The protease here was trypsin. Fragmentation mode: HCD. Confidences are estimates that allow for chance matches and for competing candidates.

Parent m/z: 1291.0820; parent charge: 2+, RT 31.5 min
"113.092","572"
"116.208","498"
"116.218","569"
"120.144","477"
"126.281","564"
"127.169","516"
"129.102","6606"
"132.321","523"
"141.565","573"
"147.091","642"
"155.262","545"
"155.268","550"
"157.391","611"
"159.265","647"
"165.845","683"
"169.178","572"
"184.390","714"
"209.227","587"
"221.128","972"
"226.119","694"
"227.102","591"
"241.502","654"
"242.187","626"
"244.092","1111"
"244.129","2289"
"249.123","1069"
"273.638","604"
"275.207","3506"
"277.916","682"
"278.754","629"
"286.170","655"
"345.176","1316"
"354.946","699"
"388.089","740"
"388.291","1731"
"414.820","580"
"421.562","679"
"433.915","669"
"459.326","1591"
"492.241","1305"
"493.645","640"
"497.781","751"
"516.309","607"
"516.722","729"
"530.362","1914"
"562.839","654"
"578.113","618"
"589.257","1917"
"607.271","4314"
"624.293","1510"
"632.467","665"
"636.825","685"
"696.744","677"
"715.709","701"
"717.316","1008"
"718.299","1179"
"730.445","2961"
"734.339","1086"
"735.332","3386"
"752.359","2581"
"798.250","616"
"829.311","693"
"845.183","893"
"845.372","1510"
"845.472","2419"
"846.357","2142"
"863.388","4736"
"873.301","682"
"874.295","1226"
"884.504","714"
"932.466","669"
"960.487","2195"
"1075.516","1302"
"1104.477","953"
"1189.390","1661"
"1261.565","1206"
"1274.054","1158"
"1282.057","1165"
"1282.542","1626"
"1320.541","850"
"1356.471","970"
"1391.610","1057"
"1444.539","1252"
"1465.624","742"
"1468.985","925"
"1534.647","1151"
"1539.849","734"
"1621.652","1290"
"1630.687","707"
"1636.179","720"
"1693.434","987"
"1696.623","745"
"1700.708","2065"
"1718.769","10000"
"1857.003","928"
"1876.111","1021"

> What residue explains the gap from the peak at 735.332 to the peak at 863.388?
Between the peaks lies a gap of 128.056, matching glutamine (Q), for which the residue mass is 128.059.

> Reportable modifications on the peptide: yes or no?
No modification to report.

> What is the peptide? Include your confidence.
FTDKDQQPSGSEGEDDDAEAALKK
Posterior probability: 99%

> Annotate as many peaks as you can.
1718.769,y17
129.102,y1-H2O
863.388,b7
607.271,b5
275.207,y2
735.332,b6
730.445,y7
845.472,y8
244.129,internal-DK
960.487,y9
846.357,b7-NH3
589.257,b5-H2O
530.362,y5
388.291,y3
1282.542,p-NH3++
459.326,y4
845.372,b7-H2O
345.176,internal-TDK
492.241,b4
1075.516,y10
1621.652,b15
1261.565,y12
718.299,b6-NH3
1282.057,p-H2O++
244.092,internal-DQ
249.123,b2
717.316,b6-H2O
221.128,a2
1104.477,b10
226.119,internal-QP
242.187,internal-LK

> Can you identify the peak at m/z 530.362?
That's y5 at m/z 530.362, in other words the last 5 residues (AALKK), charge 1+.

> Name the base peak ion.
That's y17 at m/z 1718.769, in other words the last 17 residues (PSGSEGEDDDAEAALKK), charge 1+.

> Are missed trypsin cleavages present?
The missed-cleavage count is 2, with no cut after K4 and K23.